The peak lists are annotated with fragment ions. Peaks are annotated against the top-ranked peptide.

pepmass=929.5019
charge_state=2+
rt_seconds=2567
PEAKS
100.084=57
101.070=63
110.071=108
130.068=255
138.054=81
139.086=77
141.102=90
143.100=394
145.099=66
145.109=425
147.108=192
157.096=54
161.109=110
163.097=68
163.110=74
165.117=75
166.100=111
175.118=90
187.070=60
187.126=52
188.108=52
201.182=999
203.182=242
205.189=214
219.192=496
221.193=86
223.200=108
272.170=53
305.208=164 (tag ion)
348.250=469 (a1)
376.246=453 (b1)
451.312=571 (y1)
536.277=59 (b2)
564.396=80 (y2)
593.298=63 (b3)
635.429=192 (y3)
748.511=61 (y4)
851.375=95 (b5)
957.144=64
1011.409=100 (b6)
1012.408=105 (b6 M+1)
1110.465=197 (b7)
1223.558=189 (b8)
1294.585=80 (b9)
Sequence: (+304.21)-AC(+57.02)GEEC(+57.02)VIAIK(+304.21)
How sure: 99%
Molecular formula: C65[13C]14H136N20[15N]2O24S2; Precursor mass error: -3.1 ppm; Matched intensity: 37%; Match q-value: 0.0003; Organism: Drosophila melanogaster; Residues the ladder does not order: none

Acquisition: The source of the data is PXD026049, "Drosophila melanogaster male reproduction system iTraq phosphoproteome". The material is from Drosophila melanogaster. Experimental condition: material: male reproductive system (testis, accessory gland, ejaculatory duct, ejaculatory bulb); extract: TiO2 phosphopeptide enrichment; mixed conditions: Wolbachia wMel-infected and uninfected males, 3 replicates each. The protease here was trypsin. Instrument used: Q Exactive HF. Fragmentation used: HCD.